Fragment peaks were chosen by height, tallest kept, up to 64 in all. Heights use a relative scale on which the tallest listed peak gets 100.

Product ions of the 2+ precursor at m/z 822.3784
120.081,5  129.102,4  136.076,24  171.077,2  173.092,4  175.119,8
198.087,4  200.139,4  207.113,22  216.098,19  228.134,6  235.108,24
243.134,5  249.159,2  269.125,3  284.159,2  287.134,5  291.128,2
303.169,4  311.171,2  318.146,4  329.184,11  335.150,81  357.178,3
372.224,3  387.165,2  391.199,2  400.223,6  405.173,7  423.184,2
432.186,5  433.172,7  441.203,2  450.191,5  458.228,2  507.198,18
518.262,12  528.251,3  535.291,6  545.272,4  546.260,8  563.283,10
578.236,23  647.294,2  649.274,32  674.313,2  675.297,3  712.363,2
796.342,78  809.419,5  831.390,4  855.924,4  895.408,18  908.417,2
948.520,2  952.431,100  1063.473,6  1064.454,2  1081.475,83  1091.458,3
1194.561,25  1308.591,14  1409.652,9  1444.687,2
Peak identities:
  120.081 immonium F
  136.076 immonium Y
  173.092 int. AT
  175.119 y1
  198.087 int. TN-H2O
  200.139 int. NL-CO
  207.113 a2
  216.098 int. TN
  228.134 int. NL
  235.108 b2
  243.134 int. LE
  269.125 int. ATN-H2O
  287.134 int. ATN
  311.171 int. TNL-H2O
  318.146 b3-H2O
  329.184 int. TNL
  335.150 y2
  357.178 int. NLE
  400.223 int. ATNL
  432.186 b4-H2O
  433.172 b4-NH3
  458.228 int. TNLE
  507.198 y4
  535.291 a5
  545.272 b5-H2O
  546.260 b5-NH3
  563.283 b5
  578.236 y5
  649.274 y6
  674.313 b6-H2O
  675.297 b6-NH3
  796.342 y7
  831.390 b8-NH3
  895.408 y8
  952.431 y9
  1063.473 y10-H2O
  1064.454 y10-NH3
  1081.475 y10
  1308.591 y12
  1409.652 y13
Hits:
  YATNLEGVFAAGDC(cam)R | 99%
Mods: carbamidomethylation on C14 | Calculated monoisotopic mass: 1642.7410 Da | Precursor error: +0.8 ppm | Explained intensity: 87% | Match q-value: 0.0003 | Neutral mass: 1642.742 Da

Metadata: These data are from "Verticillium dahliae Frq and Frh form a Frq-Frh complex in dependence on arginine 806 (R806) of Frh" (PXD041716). Source organism: Verticillium dahliae JR2. Sample conditions: strain: JR2; material: mycelium; medium: simulated xylem medium; time: 2 days; extract: GFP pull-down eluate. Peptides were generated by digestion with trypsin. Acquisition was done on Q Exactive HF. Fragment peaks have been charge-reduced to 1+ wherever their charge could be determined.